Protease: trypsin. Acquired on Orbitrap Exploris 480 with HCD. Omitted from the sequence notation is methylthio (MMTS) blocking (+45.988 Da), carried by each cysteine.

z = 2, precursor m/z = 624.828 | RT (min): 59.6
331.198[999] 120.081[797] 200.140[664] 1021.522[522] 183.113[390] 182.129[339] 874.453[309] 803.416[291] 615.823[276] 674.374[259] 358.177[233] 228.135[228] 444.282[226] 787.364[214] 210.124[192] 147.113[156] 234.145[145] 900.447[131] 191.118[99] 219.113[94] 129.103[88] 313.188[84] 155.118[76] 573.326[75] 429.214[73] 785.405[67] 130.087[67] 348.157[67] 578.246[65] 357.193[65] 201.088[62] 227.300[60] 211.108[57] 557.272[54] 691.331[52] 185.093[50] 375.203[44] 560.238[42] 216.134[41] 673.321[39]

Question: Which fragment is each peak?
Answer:
ion	m/z
immonium F	120.08
y1-H2O	129.10
y1-NH3	130.09
y1	147.11
internal PS	185.09
internal FA-CO	191.12
a2	200.14
internal AE	201.09
b2-H2O	210.12
b2-NH3	211.11
y2-H2O	216.13
internal FA	219.11
b2	228.14
y2	234.15
y3-H2O	313.19
y3	331.20
internal FAE	348.16
b3-H2O	357.19
b3-NH3	358.18
b3	375.20
b4-NH3	429.21
y4	444.28
b5-H2O	557.27
y5	573.33
precursor-H2O++	615.82
y6	674.37
y7-H2O	785.41
b7-H2O	787.36
y7	803.42
y8	874.45
b8-H2O	900.45
y9	1021.52

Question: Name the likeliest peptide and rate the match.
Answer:
#1 QVFAETELPSK, 0.99

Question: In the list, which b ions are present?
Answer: b2 and b3.

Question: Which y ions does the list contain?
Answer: y1, y2, y3, y4, y5, y6, y7, y8 and y9.

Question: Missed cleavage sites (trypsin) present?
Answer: No missed sites.

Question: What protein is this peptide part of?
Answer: Pathogenesis-related homeodomain protein (PRH, P48785), residues 470 to 480; number of other genes with the same peptide: 3.